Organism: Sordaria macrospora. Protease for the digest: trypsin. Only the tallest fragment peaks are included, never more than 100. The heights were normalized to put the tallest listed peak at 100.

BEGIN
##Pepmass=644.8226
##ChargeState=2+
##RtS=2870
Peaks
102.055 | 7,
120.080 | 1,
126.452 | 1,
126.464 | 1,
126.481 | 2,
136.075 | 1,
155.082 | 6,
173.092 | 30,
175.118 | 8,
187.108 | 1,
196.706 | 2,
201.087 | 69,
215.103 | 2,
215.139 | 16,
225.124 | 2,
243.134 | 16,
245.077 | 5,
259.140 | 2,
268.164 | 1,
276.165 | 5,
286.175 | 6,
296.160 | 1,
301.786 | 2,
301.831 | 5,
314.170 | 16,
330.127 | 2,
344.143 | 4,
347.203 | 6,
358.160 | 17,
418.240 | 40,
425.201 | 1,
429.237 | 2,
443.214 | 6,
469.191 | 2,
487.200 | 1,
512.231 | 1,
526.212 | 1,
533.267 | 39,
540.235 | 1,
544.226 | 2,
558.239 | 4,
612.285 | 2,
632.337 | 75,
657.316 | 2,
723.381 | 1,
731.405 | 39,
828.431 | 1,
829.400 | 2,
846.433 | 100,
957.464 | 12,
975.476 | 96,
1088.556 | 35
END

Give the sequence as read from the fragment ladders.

Given a precursor m/z of 644.8226 and a charge of 2+, the neutral mass equals 1287.631 Da.

Here is the y series, read from the C-terminus and starting from water plus a proton (19.018):
y1 175.118: +156.100 = R
y2 276.165: +101.047 = T
y3 347.203: +71.038 = A
y4 418.240: +71.037 = A
y5 533.267: +115.027 = D
y6 632.337: +99.070 = V
y7 731.405: +99.068 = V
y8 846.433: +115.028 = D
y9 975.476: +129.043 = E
y10 1088.556: +113.080 = L/I
Subtract the last y ion from the whole peptide (MH+): 200.08 = a gap (could be A + E, in either order)

From the N-terminus, the b series, with one proton (1.007) as its origin:
b2 201.087: +200.080 = a gap (could be A + E, in either order)
b3 314.170: +113.083 = L/I
b4 443.214: +129.044 = E
b5 558.239: +115.025 = D

Result: (200.080 Da)LEDVVDAATR, incomplete where a mass is shown. Mass does not tell L from I, so L stands for either.

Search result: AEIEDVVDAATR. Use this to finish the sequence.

- AE: calculated 200.080, observed 200.080
The whole peptide comes to 1287.631 Da, against 1287.631 measured.

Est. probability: 0.99
Identified fragments: 102.055 imm(E), 173.092 a2, 175.118 y1, 187.108 internal DV-CO, 201.087 b2, 215.103 internal DV, 215.139 internal EI-CO, 225.124 internal EI-H2O, 243.134 internal EI, 245.077 internal ED, 259.140 y2-NH3, 276.165 y2, 286.175 a3, 296.160 b3-H2O, 314.170 b3, 344.143 internal EDV, 347.203 y3, 358.160 internal IED, 418.240 y4, 425.201 b4-H2O, 443.214 b4, 487.200 internal EIED, 533.267 y5, 558.239 b5, 632.337 y6, 731.405 y7, 829.400 y8-NH3, 846.433 y8, 957.464 y9-H2O, 975.476 y9, 1088.556 y10